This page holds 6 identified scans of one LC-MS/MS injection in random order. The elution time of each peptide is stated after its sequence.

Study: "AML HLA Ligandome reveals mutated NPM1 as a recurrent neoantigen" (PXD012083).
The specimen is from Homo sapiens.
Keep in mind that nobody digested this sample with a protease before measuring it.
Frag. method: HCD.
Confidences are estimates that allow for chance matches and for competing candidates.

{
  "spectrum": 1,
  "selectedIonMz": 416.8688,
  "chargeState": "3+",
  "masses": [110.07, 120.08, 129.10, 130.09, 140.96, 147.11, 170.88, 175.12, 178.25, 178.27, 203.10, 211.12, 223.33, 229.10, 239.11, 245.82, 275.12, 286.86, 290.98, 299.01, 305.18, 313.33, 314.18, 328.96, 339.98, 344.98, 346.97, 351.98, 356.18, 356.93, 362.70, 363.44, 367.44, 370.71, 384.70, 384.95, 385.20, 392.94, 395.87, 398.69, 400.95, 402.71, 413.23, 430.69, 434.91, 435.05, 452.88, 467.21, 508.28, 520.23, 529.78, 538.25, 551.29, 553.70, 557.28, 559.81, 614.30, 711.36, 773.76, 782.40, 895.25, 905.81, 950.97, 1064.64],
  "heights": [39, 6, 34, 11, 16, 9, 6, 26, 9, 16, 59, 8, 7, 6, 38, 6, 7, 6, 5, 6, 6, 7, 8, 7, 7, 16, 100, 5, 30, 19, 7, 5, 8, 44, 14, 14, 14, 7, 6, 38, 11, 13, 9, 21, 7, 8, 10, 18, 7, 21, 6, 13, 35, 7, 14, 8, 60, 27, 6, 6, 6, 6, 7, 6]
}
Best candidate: HTPMAPGGSTHR
Assignment confidence: confident
Peaks accounted for: y1 (175.12), y3 (413.23), y5 (557.28), y6 (614.30), y7 (711.36), y7++ (356.18), y8 (782.40), b2 (239.11), b4 (467.21), b5 (538.25), b5-H2O (520.23), a2 (211.12), immonium H (110.07)
tR = 11.6 min

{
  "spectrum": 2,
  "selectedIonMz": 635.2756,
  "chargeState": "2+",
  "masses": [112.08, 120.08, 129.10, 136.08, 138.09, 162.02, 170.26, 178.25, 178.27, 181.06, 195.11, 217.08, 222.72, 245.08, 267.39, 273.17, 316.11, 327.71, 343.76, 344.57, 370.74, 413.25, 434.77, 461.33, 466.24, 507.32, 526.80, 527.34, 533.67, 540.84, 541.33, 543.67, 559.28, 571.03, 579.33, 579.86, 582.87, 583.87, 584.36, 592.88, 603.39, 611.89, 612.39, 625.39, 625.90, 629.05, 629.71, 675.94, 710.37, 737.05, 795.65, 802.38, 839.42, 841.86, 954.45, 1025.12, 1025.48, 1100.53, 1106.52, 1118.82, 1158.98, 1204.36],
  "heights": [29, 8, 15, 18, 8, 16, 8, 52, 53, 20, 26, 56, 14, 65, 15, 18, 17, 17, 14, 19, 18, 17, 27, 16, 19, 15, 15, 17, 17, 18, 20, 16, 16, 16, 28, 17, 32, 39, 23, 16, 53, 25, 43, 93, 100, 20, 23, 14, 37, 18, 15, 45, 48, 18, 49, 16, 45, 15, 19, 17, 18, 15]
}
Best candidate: DEADEMLSRGF
Assignment confidence: confident
Peaks accounted for: y4 (466.24), y5 (579.33), y6 (710.37), y7 (839.42), y8 (954.45), y9 (1025.48), b2 (245.08), b3 (316.11), a2 (217.08), immonium F (120.08)
tR = 78.1 min

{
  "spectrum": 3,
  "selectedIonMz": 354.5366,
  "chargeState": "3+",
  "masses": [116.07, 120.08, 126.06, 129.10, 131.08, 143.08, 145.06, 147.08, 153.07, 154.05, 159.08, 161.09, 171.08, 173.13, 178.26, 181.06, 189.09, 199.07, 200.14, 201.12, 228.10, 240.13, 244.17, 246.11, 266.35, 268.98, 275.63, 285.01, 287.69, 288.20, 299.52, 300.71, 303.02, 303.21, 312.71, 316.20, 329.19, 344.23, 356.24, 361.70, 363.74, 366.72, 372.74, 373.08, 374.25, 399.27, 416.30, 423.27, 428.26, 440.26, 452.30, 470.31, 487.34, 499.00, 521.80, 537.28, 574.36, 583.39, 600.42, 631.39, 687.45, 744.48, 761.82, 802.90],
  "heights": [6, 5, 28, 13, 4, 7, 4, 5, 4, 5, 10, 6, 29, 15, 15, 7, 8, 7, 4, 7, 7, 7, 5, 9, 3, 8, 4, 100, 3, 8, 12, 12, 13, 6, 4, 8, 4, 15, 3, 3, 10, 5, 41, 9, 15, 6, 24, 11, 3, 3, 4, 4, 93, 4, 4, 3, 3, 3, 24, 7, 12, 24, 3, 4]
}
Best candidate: ESTGSIAKRL
Assignment confidence: confident
Peaks accounted for: y2 (288.20), y3 (416.30), y4 (487.34), y4++ (244.17), y5 (600.42), y5++ (300.71), y6 (687.45), y6++ (344.23), y7 (744.48), y7++ (372.74), y8++ (423.27), y3-NH3 (399.27), y3-NH3++ (200.14), y4-NH3 (470.31), y5-NH3 (583.39), y7-H2O++ (363.74), b2-H2O (199.07), a2 (189.09), internal TG-CO (131.08), internal GS (145.06), internal TG (159.08), internal SI-CO (173.13), internal SI (201.12), internal STG-H2O (228.10), internal STG (246.11)
tR = 38.0 min

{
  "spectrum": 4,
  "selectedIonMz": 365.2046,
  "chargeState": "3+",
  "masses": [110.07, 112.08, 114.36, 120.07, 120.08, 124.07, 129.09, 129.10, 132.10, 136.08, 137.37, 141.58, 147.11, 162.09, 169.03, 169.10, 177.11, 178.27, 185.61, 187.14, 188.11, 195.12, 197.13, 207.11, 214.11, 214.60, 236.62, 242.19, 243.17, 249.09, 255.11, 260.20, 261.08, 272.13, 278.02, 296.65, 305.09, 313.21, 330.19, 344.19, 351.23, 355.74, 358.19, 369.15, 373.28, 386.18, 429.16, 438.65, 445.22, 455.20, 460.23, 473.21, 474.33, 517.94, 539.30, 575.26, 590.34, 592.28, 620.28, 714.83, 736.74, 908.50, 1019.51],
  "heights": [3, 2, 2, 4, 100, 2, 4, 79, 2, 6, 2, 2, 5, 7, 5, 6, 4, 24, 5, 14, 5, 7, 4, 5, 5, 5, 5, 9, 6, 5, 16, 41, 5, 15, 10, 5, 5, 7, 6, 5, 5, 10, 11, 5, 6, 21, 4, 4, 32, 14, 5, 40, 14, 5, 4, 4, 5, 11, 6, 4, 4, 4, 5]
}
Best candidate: DRNSFTLKL
Assignment confidence: confident
Peaks accounted for: y1 (132.10), y2 (260.20), y3 (373.28), y3++ (187.14), y4 (474.33), b2 (272.13), b3 (386.18), b4 (473.21), b5 (620.28), y2-H2O (242.19), y2-NH3 (243.17), b2-NH3 (255.11), b3-NH3 (369.15), b4-H2O (455.20), a3 (358.19), a4 (445.22), a5 (592.28), immonium F (120.08)
tR = 71.1 min

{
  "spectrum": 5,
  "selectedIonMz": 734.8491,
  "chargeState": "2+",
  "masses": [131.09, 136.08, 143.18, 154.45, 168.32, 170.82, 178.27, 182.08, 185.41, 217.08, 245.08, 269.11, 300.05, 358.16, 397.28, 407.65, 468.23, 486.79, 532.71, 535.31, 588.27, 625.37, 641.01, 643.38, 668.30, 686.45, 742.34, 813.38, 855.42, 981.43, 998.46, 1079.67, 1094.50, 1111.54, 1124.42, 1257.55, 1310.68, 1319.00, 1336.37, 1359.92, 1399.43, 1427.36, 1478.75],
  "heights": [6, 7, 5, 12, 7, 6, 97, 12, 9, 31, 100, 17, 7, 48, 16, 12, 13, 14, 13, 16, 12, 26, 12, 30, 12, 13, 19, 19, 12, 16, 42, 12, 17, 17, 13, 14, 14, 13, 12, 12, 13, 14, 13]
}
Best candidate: DELINAAKGSSNSY
Assignment confidence: confident
Peaks accounted for: y1 (182.08), y2 (269.11), y7 (742.34), y8 (813.38), y10 (998.46), y11 (1111.54), b2 (245.08), b3 (358.16), y10-NH3 (981.43), a2 (217.08), immonium Y (136.08)
tR = 55.3 min

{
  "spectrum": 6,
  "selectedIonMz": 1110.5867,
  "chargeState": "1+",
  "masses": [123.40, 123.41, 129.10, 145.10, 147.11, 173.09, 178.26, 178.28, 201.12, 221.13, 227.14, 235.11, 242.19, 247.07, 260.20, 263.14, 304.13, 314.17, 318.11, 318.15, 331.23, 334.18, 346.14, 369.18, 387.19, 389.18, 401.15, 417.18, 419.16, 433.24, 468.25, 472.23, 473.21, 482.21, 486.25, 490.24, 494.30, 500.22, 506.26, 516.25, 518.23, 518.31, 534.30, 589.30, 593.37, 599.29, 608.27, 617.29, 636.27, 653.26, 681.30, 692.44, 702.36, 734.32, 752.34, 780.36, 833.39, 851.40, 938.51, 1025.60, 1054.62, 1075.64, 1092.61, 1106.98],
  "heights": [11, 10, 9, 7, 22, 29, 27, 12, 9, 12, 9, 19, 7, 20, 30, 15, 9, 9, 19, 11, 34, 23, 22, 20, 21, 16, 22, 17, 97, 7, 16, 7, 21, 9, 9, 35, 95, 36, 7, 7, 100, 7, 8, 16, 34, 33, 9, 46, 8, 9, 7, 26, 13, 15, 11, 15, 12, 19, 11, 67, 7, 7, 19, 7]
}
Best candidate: TAMDVVYALK
Assignment confidence: confident
Peaks accounted for: y1 (147.11), y2 (260.20), y3 (331.23), y4 (494.30), y5 (593.37), y6 (692.44), y8 (938.51), b2 (173.09), b3 (304.13), b4 (419.16), b5 (518.23), b6 (617.29), b7 (780.36), b8 (851.40), y1-H2O (129.10), y2-H2O (242.19), b5-H2O (500.22), b6-H2O (599.29), b8-H2O (833.39), a2 (145.10), a5 (490.24), a6 (589.30), internal YA (235.11), internal MD (247.07), internal VY (263.14), internal AMD (318.11), internal VYA (334.18), internal MDV (346.14), internal AMDV (417.18), internal VVYA (433.24)
tR = 75.9 min